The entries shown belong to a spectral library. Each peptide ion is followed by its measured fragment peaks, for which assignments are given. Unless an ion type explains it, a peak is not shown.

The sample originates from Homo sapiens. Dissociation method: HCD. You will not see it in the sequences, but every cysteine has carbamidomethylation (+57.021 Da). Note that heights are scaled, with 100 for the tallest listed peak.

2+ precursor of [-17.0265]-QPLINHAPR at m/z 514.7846
[110.072, 5] [imm H]
[175.119, 11] [y(1)]
[181.098, 6] [a(2)]
[199.181, 25] [int LI-CO]
[209.092, 9] [b(2)]
[227.174, 4] [int LI]
[228.135, 5] [int IN]
[240.638, 5] [y(4)++]
[255.146, 4] [y(2)-NH3]
[272.171, 64] [y(2)]
[294.181, 24] [a(3)]
[297.660, 8] [y(5)++]
[323.147, 4] [int NHA]
[343.208, 43] [y(3)]
[345.690, 7] [y(6)-NH3++]
[354.200, 18] [y(6)++]
[410.744, 8] [y(7)++]
[480.267, 64] [y(4)]
[506.272, 34] [p-NH3++]
[577.288, 7] [y(5)-NH3]
[594.311, 100] [y(5)]
[658.363, 6] [a(6)]
[686.360, 19] [b(6)]
[707.398, 21] [y(6)]
[757.398, 7] [b(7)]
[820.485, 9] [y(7)]
Confidence in the match: 99%

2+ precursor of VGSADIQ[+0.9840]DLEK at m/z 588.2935
[129.102, 35] [a(2)]
[130.086, 18] [y(1)-NH3]
[131.082, 27] [int SA-CO]
[145.061, 13] [int GS]
[147.113, 23] [y(1)]
[157.097, 62] [b(2)]
[159.076, 21] [int SA]
[201.123, 22] [int DI-CO]
[226.119, 34] [b(3)-H2O]
[229.118, 11] [int DI]
[243.134, 11] [int IQ[+0.9840]]
[244.129, 24] [b(3)]
[256.093, 25] [int SAD-H2O]
[258.145, 21] [y(2)-H2O]
[274.103, 18] [int SAD]
[276.155, 19] [y(2)]
[297.156, 12] [b(4)-H2O]
[331.124, 11] [int GSAD]
[358.161, 26] [int DIQ[+0.9840]]
[389.239, 34] [y(3)]
[412.182, 15] [b(5)-H2O]
[473.188, 14] [int DIQ[+0.9840]D]
[504.266, 52] [y(4)]
[529.754, 13] [y(10)-H2O++]
[615.300, 20] [y(5)-H2O]
[633.309, 72] [y(5)]
[746.393, 90] [y(6)]
[861.420, 100] [y(7)]
[932.457, 37] [y(8)]
[1019.488, 41] [y(9)]
[1058.501, 15] [y(10)-H2O]
[1076.510, 82] [y(10)]
Confidence in the match: 99%